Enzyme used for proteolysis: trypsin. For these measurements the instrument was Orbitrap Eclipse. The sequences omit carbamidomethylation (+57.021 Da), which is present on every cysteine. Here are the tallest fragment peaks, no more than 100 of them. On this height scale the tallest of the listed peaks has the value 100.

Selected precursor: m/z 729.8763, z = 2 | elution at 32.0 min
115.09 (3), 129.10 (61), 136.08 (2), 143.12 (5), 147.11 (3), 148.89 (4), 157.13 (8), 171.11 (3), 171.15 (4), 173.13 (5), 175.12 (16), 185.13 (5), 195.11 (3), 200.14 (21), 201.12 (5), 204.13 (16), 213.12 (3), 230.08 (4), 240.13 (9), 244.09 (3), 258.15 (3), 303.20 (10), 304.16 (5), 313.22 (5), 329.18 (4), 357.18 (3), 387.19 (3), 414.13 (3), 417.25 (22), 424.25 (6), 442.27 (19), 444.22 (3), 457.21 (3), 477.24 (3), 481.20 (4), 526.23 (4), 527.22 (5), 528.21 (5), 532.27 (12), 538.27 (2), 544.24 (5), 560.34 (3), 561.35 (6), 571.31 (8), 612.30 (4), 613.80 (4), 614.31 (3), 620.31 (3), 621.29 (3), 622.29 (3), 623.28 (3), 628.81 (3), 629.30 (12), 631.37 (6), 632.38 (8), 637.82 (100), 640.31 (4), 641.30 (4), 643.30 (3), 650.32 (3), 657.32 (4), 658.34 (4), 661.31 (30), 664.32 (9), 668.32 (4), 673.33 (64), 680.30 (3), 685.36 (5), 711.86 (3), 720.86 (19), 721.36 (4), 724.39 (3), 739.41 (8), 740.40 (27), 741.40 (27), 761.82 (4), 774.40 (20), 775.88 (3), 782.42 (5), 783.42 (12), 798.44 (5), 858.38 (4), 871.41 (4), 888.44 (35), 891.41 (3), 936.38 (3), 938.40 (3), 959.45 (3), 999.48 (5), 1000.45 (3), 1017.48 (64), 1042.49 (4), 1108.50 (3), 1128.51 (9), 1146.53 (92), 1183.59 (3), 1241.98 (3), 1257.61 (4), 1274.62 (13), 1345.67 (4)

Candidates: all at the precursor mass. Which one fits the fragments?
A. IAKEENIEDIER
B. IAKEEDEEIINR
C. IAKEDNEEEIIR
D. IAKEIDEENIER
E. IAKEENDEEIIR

A
Matched b and y ions by option: 18 for A, 12 for B, 10 for C, 13 for D and 14 for E.

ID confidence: very strong, 99%
Matched peaks: 157.13 [a2], 175.12 [y1], 185.13 [b2], 200.14 [internal AK], 240.13 [internal KE-H2O], 244.09 [internal EN], 258.15 [internal KE], 304.16 [y2], 313.22 [b3], 329.18 [internal AKE], 357.18 [internal ENI], 387.19 [internal KEE], 417.25 [y3], 424.25 [b4-H2O], 442.27 [b4], 532.27 [y4], 571.31 [b5], 628.81 [y10-H2O(2+)], 629.30 [y10-NH3(2+)], 637.82 [y10(2+)], 643.30 [y5-H2O], 661.31 [y5], 664.32 [y11-H2O(2+)], 668.32 [b6-NH3], 673.33 [y11(2+)], 685.36 [b6], 720.86 [p-H2O(2+)], 721.36 [p-NH3(2+)], 774.40 [y6], 798.44 [b7], 871.41 [y7-NH3], 888.44 [y7], 999.48 [y8-H2O], 1000.45 [y8-NH3], 1017.48 [y8], 1128.51 [y9-H2O], 1146.53 [y9], 1274.62 [y10]